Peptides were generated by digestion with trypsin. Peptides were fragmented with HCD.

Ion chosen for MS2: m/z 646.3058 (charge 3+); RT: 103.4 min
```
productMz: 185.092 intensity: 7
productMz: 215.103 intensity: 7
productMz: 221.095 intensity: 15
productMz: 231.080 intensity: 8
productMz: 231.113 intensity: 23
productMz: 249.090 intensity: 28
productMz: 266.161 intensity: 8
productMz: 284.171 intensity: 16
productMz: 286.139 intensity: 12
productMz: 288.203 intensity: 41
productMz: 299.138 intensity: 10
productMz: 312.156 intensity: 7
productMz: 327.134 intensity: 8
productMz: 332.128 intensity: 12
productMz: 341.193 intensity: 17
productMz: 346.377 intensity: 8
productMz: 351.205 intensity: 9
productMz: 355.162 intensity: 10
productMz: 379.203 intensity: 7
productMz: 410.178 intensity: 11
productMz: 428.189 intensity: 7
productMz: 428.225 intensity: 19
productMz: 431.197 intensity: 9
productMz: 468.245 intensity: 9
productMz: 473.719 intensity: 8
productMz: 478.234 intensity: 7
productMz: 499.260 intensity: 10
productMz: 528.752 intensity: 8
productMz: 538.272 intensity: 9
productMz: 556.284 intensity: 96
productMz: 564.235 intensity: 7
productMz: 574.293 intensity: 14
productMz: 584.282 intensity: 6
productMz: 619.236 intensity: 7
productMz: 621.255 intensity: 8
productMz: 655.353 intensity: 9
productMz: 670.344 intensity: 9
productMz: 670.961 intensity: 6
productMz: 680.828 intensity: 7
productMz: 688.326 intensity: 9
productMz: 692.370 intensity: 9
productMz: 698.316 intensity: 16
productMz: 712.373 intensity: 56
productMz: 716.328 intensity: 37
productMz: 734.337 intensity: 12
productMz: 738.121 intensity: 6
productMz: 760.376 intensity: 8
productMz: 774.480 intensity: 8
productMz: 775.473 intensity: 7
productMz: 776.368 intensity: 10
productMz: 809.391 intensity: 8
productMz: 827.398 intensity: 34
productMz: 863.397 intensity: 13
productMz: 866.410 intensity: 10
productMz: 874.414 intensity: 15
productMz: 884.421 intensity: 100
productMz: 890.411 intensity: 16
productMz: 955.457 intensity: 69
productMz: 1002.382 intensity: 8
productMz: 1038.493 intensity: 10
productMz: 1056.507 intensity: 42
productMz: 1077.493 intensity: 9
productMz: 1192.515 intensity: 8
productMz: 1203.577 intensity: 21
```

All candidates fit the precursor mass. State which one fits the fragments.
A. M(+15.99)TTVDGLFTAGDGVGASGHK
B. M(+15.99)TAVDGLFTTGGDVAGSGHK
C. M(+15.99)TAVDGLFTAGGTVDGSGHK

A.

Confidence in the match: almost certain, 99%
Labelled peaks: 284.171 (y2 +HK); 341.193 (y3 +G); 428.225 (y4 +S); 499.260 (y5 +A); 556.284 (y6 +G); 655.353 (y7 +V); 712.373 (y8 +G); 827.398 (y9 +D); 884.421 (y10 +G); 955.457 (y11 +A); 478.234 (y11 2+); 1056.507 (y12 +T); 528.752 (y12 2+); 1203.577 (y13 +F); 249.090 (b2 +M(+15.99)T); 564.235 (b5 +TVD); 621.255 (b6 +G); 734.337 (b7 +L); 266.161 (y2-H2O); 538.272 (y6-H2O); 809.391 (y9-H2O); 866.410 (y10-H2O); 1038.493 (y12-H2O); 185.092 (b2-CH4SO); 231.080 (b2-H2O); 286.139 (b3-CH4SO); 332.128 (b3-H2O); 431.197 (b4-H2O); 670.344 (b7-CH4SO); 716.328 (b7-H2O); 863.397 (b8-H2O); 221.095 (a2); 215.103 (internal VD)